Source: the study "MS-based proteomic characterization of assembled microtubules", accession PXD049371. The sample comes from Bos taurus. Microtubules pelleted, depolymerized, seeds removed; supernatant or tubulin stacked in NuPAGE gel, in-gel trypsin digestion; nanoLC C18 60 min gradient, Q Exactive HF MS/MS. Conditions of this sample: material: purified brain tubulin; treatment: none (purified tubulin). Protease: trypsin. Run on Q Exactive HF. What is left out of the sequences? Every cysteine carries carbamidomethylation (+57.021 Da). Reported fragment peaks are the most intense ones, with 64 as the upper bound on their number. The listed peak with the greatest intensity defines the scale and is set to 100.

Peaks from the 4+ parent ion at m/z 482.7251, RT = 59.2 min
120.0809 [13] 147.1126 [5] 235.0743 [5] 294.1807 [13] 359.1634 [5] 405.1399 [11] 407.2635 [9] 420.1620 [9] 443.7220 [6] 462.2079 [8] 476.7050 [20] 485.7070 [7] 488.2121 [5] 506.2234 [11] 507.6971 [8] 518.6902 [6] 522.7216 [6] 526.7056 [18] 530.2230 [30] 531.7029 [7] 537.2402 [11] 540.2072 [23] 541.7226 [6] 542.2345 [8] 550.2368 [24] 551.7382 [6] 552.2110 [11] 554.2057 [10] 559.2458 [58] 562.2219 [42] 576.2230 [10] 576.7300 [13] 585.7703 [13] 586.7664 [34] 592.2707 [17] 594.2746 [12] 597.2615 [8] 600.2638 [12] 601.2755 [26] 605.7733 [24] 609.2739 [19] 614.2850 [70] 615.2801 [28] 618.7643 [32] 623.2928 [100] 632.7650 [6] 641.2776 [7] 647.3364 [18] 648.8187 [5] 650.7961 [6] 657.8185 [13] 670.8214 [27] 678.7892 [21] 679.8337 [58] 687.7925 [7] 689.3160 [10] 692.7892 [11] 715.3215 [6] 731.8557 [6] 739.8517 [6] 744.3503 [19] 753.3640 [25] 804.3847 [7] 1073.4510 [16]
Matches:
1) M(ox)SSTFIGNSTAIQELFK + a calcium ion in place of two protons (+37.947 Da) (site open)	very likely, 90%
Measured neutral mass: 1926.871 Da
Fragment matches:
120.0809 imm. F
147.1126 y1
235.0743 b2
294.1807 y2
405.1399 b4-H2O
407.2635 y3
443.7220 y7^2
506.2234 b5-CH4SO
552.2110 b5-H2O
585.7703 y10-H2O^2
614.2850 y11-H2O^2
623.2928 y11^2
679.8337 y12^2
753.3640 y13^2